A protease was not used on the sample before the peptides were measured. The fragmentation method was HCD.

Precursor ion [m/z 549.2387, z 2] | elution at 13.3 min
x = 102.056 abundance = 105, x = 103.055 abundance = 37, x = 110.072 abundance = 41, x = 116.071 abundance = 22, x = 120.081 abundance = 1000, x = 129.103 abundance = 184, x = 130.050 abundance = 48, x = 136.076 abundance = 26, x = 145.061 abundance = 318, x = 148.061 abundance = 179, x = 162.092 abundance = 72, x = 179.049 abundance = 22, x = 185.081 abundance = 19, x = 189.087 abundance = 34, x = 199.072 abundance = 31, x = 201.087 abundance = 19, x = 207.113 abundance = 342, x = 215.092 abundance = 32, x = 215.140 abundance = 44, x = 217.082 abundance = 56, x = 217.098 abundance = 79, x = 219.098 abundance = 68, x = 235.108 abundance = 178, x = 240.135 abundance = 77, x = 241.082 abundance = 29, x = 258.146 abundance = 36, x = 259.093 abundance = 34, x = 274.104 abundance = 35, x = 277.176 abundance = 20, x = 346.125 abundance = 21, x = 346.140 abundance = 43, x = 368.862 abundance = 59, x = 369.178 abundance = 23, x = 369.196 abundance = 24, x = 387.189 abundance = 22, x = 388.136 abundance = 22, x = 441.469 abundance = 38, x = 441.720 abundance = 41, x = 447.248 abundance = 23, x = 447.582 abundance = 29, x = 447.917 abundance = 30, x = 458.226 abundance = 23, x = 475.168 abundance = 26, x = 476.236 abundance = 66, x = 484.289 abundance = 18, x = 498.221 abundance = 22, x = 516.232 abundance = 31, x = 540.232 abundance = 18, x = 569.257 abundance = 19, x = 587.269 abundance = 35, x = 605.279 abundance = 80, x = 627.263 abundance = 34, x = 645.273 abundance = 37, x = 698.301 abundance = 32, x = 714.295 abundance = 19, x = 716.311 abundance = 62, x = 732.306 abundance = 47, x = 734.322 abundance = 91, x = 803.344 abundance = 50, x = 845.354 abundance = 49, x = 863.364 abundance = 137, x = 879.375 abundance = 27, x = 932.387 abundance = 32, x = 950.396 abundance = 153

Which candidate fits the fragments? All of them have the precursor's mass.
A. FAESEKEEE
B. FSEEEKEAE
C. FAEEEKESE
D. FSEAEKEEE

FSEEEKEAE, choice B.

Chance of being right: 0.99
What each peak is:
102.056: immonium E
120.081: immonium F
130.050: y1-H2O
148.061: y1
189.087: internal-SE-CO
199.072: internal-SE-H2O
201.087: y2-H2O
207.113: a2
217.082: internal-SE
217.098: b2-H2O
219.098: y2
235.108: b2
240.135: internal-EK-H2O
241.082: internal-EE-H2O
258.146: internal-EK
259.093: internal-EE
346.125: internal-SEE
346.140: b3-H2O
369.178: internal-EEK-H2O
387.189: internal-EEK
388.136: internal-EEE
458.226: y4-H2O
475.168: internal-SEEE
476.236: y4
516.232: internal-EEEK
540.232: prec-H2O++
587.269: y5-H2O
605.279: y5
716.311: y6-H2O
734.322: y6
845.354: y7-H2O
863.364: y7
879.375: b7